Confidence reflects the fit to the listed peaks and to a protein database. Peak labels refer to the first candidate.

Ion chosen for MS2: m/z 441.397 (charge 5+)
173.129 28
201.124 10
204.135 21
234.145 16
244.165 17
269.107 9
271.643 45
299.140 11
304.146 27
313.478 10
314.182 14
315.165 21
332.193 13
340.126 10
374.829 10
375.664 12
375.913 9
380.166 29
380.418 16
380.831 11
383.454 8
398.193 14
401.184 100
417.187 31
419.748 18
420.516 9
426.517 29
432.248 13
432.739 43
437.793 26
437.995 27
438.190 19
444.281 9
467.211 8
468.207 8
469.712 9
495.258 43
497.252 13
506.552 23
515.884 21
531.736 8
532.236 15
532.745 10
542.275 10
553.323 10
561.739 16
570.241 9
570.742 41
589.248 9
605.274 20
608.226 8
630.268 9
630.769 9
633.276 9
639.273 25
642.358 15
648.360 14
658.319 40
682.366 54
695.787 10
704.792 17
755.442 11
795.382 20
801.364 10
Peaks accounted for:
y2+ +GK 204.135
y3+ +Q 332.193
y4+ +Y 495.258
y5+ +Y 658.319
y6+ +H 795.382
y6++ 398.193
y8++ +HM 532.236
y10++ +SD 633.276
y11+++ +H 468.207
y12+++ +D 506.552
b4+ 542.275
b4++ 271.643
b5++ +S 315.165
b7+ +GD 801.364
b7++ 401.184
b8++ +H 469.712
b8+++ 313.478
b10++ +SD 570.742
b10+++ 380.831
b11++ +H 639.273
b11+++ 426.517
b12++ +M 704.792
b13+++ +H 515.884
b14+++ +Y 570.241
y3-H2O+ 314.182
b10-H2O++ 561.739
b11-H2O++ 630.268
b11-NH3++ 630.769
b12-H2O++ 695.787
parent-H2O^5 437.793
parent-NH3^5 437.995
int HM 269.107
int DHS 340.126
Possible sequences:
#1 RRNDSGDHSDHMHYYQGK | secure
Bond coverage: 12 of 17; Species: Homo sapiens; Precursor neutral mass: 2201.949 Da; Order not shown by the fragments: R1-D4, S9-D10, G17-K18

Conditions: The sample comes from Homo sapiens. Recorded for this sample: strain: U2OS; treatment: hydroxyurea; time: 24 h; extract: His10-SUMO-2 conjugate purification (denaturing). Enzyme: trypsin. Peptide fragmentation: HCD.